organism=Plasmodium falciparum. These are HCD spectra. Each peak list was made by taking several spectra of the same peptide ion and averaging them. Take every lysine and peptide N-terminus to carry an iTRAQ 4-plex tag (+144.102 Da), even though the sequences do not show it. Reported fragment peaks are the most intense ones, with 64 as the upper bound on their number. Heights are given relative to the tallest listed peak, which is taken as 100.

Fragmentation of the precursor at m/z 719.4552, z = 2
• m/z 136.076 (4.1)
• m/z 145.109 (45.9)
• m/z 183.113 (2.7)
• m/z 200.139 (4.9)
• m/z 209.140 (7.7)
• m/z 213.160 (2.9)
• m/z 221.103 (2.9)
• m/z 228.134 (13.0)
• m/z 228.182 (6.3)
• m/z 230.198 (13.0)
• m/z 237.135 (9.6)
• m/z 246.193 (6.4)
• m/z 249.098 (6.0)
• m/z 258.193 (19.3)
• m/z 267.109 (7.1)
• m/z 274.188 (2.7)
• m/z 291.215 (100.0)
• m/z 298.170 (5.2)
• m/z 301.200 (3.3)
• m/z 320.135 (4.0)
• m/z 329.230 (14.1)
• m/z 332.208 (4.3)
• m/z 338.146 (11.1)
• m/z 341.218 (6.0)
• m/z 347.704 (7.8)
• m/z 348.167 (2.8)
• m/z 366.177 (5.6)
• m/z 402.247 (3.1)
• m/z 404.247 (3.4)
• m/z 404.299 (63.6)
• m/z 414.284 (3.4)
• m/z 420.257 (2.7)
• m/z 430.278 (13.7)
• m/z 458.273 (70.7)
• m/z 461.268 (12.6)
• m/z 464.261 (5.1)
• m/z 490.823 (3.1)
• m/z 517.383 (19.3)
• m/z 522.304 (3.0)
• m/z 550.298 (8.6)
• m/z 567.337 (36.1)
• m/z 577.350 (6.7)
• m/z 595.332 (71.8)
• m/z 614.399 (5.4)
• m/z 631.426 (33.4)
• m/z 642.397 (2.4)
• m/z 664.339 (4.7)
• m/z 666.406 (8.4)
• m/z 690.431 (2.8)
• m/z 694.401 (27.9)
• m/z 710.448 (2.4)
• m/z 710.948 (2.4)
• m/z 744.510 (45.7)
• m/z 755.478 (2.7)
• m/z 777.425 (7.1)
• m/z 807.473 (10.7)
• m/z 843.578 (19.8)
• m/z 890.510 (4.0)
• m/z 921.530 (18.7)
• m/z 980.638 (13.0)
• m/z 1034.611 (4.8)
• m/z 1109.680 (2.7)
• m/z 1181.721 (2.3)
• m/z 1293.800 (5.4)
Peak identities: whole tag at 145.109, internal LN-CO at 200.139, internal HV-CO at 209.140, internal VL at 213.160, internal LN at 228.134, a1 at 230.198, internal HV at 237.135, internal EH-H2O at 249.098, b1 at 258.193, internal EH at 267.109, y1-NH3 at 274.188, y1 at 291.215, internal AEH-H2O at 320.135, b2 at 329.230, internal AEH at 338.146, internal LNI at 341.218, b5++ at 347.704, internal EHV-H2O at 348.167, internal EHV at 366.177, b6++ at 404.247, y2 at 404.299, a3 at 430.278, b3 at 458.273, b7++ at 461.268, internal HVLN at 464.261, y7++ at 490.823, y3 at 517.383, a4 at 567.337, b4 at 595.332, y4-NH3 at 614.399, y4 at 631.426, a5 at 666.406, b5 at 694.401, prec-H2O++ at 710.448, prec-NH3++ at 710.948, y5 at 744.510, y6 at 843.578, b7 at 921.530, y7 at 980.638, b8 at 1034.611, y8 at 1109.680
Top hit: LAEHVLNILK
Match probability: 99%
Also possible: none in contention
Order not fixed by the main ion series: none